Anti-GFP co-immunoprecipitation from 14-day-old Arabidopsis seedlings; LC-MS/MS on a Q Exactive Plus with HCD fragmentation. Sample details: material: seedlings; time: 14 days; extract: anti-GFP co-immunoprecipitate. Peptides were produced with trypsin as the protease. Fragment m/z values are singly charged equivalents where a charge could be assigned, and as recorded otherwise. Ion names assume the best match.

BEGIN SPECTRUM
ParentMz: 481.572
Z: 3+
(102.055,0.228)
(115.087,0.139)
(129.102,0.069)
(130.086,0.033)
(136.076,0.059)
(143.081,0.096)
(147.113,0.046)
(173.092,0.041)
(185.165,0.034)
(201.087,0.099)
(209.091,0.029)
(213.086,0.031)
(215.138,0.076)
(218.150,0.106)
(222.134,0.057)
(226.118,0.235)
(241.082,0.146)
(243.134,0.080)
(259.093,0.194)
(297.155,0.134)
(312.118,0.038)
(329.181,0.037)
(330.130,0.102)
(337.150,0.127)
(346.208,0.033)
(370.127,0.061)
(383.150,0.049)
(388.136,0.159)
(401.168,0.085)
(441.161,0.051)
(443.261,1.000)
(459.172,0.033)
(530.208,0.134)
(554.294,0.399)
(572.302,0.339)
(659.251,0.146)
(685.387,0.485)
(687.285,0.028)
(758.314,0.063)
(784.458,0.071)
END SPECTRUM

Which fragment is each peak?
- 147.113: y1 +K
- 218.150: y2 +A
- 346.208: y3 +Q
- 443.261: y4 +P
- 222.134: y4^2+
- 572.302: y5 +E
- 685.387: y6 +I
- 784.458: y7 +V
- 143.081: b2 +AA
- 401.168: b4 +EE
- 530.208: b5 +E
- 659.251: b6 +E
- 758.314: b7 +V
- 129.102: y1-H2O
- 130.086: y1-NH3
- 329.181: y3-NH3
- 554.294: y5-H2O
- 115.087: a2
- 173.092: int AE-CO
- 201.087: int AE
- 215.138: int IE-CO
- 226.118: int PQ
- 241.082: int EE-H2O
- 243.134: int IE
- 259.093: int EE
- 297.155: int PQA
- 312.118: int AEE-H2O
- 330.130: int AEE
- 370.127: int EEE-H2O
- 388.136: int EEE
- 459.172: int AEEE
- 102.055: Imm-E

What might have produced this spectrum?
AAEEEEVIEPQAK - 99%

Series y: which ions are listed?
y1, y2, y3, y4, y5, y6 and y7.